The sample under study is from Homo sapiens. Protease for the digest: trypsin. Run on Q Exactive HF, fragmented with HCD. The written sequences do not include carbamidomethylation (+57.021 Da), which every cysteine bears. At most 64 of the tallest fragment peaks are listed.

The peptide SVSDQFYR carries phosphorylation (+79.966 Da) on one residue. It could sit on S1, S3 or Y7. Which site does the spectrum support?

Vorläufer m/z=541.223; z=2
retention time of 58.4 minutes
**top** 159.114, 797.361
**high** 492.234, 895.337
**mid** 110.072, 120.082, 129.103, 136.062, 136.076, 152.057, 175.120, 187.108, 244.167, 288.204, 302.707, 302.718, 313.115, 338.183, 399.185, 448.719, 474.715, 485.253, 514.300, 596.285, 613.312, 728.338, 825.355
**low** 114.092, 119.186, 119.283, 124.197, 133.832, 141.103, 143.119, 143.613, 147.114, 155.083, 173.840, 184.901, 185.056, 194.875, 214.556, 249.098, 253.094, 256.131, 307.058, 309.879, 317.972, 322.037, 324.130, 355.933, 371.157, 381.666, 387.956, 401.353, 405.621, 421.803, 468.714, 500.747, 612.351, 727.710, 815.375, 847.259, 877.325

Modification site S3, peptide SVS[Phospho]DQFYR. On the basis of b2 at 187.108 and y6 at 895.337, the site that fits is S3, not S1. Ion evidence (y2 at 338.183, y3 at 485.253 and y4 at 613.312) fits S3, not Y7.

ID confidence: 99%
Fragment assignments: y1 175.120, y2 338.183, y3 485.253, y4 613.312, y5 728.338, y6 895.337, b2 187.108, y4-NH3 596.285, y6-H3PO4 797.361, y6-H2O 877.325, y6-H3PO4++ 399.185, y7-H3PO4++ 448.719, b3-H3PO4 256.131, b4-H3PO4 371.157, a2 159.114, precursor-H3PO4++ 492.234, F immonium 120.082, Y immonium 136.076